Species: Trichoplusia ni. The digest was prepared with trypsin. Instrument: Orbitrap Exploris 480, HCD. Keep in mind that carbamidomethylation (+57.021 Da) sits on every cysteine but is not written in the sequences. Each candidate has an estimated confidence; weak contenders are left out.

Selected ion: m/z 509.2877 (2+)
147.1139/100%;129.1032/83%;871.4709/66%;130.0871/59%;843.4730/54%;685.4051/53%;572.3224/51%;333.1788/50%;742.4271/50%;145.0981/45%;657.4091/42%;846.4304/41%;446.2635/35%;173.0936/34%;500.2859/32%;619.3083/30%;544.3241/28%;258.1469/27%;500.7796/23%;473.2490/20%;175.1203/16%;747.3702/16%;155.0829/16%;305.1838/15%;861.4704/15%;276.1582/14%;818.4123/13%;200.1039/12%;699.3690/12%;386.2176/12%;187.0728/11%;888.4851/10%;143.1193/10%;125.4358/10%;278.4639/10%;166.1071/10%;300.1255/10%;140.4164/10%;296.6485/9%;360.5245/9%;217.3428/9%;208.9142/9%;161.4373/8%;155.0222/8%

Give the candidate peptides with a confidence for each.
  RTQSVLGEK (confidence 0.99)

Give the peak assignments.
y1 at 147.1139, y1-H2O at 129.1032, b8 at 871.4709, y1-NH3 at 130.0871, y8-H2O at 843.4730, b6 at 685.4051, b5 at 572.3224, y3 at 333.1788, b7 at 742.4271, a6 at 657.4091, y4 at 446.2635, prec-H2O^2 at 500.2859, a5 at 544.3241, y2-H2O at 258.1469, prec-NH3^2 at 500.7796, b4 at 473.2490, y8 at 861.4704, y2 at 276.1582, b3 at 386.2176, GE internal at 187.0728

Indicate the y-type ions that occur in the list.
y1, y2, y3, y4 and y8.

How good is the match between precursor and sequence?
The expected m/z is 509.2880, making the error -0.6 ppm.

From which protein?
40S ribosomal protein S3 (LOC113506500, A0A7E5WWC3), residues 55 to 63; it is shared, with other genes numbering 1.